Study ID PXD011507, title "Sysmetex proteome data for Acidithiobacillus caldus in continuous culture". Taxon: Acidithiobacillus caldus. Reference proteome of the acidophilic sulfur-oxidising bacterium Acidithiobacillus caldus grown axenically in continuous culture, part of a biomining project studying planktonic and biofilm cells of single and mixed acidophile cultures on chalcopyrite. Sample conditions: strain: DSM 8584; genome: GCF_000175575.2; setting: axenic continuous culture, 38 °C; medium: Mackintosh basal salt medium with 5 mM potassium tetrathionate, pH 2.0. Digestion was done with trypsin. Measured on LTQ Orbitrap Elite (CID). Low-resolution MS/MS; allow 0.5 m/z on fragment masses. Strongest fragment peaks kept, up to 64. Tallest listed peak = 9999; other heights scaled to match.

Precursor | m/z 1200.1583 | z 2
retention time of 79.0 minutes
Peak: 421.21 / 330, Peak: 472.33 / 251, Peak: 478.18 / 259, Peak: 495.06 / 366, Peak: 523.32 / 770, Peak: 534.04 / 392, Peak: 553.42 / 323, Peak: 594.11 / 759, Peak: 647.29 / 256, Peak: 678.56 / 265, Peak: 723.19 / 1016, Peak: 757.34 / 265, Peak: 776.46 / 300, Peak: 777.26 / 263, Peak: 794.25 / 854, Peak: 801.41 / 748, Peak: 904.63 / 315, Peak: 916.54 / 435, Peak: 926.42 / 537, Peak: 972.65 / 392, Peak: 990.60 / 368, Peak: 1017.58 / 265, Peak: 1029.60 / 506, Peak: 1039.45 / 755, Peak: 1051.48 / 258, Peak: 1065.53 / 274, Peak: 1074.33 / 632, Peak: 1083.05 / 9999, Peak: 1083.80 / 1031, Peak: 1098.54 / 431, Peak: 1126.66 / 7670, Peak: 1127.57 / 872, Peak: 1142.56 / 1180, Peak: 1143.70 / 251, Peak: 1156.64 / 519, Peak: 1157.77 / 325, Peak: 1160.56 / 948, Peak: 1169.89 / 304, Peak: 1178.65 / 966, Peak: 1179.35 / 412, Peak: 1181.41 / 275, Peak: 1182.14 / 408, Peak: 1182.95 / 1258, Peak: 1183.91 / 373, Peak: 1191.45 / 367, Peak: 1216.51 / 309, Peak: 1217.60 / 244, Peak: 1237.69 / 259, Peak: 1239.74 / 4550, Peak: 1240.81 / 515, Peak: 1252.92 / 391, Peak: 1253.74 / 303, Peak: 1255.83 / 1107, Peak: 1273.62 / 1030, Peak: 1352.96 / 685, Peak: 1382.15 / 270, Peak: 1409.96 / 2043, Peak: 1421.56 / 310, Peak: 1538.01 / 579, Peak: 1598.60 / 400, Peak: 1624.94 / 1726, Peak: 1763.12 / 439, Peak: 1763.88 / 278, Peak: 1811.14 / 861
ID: SFPGSLWSQGILPLDSIELLAR
Certainty: 0.99
Other possibilities: -
PTMs: none
Formula: C111H175N27O32
Calculated monoisotopic mass: 2398.2896 Da
Error: +5.2 ppm
Matched intensity: 64%
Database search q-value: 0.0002
Measured neutral mass: 2398.302 Da
Marked peaks:
m/z 1083.05: y20^2
m/z 1126.66: y10
m/z 1239.74: y11
m/z 1409.96: y13
m/z 1624.94: y15
m/z 1142.56: b11-H2O
m/z 1255.83: b12-H2O
m/z 1273.62: b12
m/z 1160.56: b11
m/z 1127.57: y10 iso1
m/z 1811.14: y16
m/z 801.41: y7
m/z 1538.01: y14
m/z 1156.64: y21^2
m/z 1240.81: y11 iso1
m/z 916.54: y8
m/z 972.65: b9-H2O
m/z 990.60: b9
m/z 757.34: b7-H2O
m/z 472.33: y4